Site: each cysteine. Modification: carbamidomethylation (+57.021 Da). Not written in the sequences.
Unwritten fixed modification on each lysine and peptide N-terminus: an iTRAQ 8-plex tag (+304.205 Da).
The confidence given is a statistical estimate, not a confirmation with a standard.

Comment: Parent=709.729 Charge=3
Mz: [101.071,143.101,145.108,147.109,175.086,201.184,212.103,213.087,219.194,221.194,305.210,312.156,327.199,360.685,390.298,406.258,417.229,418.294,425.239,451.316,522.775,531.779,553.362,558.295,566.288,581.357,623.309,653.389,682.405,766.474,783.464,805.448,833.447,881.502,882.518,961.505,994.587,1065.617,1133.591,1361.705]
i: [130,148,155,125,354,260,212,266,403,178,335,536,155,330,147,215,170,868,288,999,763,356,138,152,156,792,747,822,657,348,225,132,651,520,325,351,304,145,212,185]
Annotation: 101.071 = immonium Q, 305.210 = tag ion, 327.199 = y2++, 406.258 = b1, 451.316 = y1, 566.288 = b2, 623.309 = b3, 653.389 = y2, 766.474 = y3, 805.448 = a5, 833.447 = b5, 881.502 = y4, 961.505 = b6, 994.587 = y5, 1065.617 = y6, 1133.591 = b8, 1361.705 = b10
First choice: TCGPLQTALDLW[Oxidation]K
Reliability: very likely, 90%
Modified residues: oxidation on W12 | Elemental formula: C81[13C]14H155N23[15N]2O27S | Theoretical neutral mass: 2126.1655 Da | Protein match: Ribulose bisphosphate carboxylase large chain (rbcL, Q9TK52) | Location: 456-468 | Observed mass: 2126.165 Da

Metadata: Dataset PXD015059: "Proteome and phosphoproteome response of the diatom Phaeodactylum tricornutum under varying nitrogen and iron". Derived from Phaeodactylum tricornutum. Sample details: material: cells. Digestion: trypsin. Recorded on LTQ Orbitrap Velos.